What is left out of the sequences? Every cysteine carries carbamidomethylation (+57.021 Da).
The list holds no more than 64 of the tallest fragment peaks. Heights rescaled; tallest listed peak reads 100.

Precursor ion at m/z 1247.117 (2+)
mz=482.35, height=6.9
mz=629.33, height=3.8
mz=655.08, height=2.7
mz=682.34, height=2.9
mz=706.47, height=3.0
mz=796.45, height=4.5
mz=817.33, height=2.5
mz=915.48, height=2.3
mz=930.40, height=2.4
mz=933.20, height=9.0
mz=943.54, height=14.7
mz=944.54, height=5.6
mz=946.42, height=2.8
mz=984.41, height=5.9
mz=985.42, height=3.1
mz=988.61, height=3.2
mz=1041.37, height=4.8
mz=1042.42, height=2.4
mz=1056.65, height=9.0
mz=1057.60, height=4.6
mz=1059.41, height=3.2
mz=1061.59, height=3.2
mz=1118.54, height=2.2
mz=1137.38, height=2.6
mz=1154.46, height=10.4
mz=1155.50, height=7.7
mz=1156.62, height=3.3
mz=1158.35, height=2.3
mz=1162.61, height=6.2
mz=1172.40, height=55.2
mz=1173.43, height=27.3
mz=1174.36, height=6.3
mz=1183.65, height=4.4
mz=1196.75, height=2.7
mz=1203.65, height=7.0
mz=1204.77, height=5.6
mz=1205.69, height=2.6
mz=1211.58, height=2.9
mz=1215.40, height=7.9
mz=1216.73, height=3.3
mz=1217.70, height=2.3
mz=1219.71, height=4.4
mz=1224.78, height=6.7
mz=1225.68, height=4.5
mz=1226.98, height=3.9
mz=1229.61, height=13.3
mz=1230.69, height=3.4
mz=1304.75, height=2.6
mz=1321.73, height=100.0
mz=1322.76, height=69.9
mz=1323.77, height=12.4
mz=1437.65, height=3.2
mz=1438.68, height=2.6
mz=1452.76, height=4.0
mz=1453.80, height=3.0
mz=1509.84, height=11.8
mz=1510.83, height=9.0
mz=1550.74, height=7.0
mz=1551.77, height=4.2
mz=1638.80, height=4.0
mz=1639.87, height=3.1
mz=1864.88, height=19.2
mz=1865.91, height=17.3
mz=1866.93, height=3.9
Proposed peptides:
1. IEEEQPEEGMPPAIFNSLPLPR, 99%
Mods: none; Molecular formula: C111H173N27O36S; Bonds covered: 12 of 21; Order not fixed by the main ion series: I1-E3, E4-Q5, P6-E7, P12-A13, S17-L18, P19-R22
Ion assignments:
- 482.35: y(4)
- 682.34: y(6)
- 796.45: y(7)
- 943.54: y(8)
- 1056.65: y(9)
- 1224.78: y(11)
- 1321.73: y(12)
- 1452.76: y(13)
- 1509.84: y(14)
- 1638.80: y(15)
- 1864.88: y(17)
- 933.20: y(17)++
- 1061.59: y(19)++
- 629.33: b(5)
- 984.41: b(8)
- 1041.37: b(9)
- 1172.40: b(10)
- 1437.65: b(13)
- 1550.74: b(14)
- 1304.75: y(12)-NH3
- 1154.46: b(10)-H2O
- 944.54: y(8) isotope
- 985.42: b(8) isotope
- 1042.42: b(9) isotope
- 1057.60: y(9) isotope
- 1173.43: b(10) isotope
- 1225.68: y(11) isotope
- 1322.76: y(12) isotope
- 1438.68: b(13) isotope
- 1453.80: y(13) isotope
- 1510.83: y(14) isotope
- 1551.77: b(14) isotope
- 1639.87: y(15) isotope
- 1865.91: y(17) isotope

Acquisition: The sample: run type: standard; material: synthetic tryptic peptide pool. Tandem mass spectra were obtained on Orbitrap Fusion ETD by means of CID fragmentation. Fragment tolerance: 0.5 m/z. Material: synthetic peptides.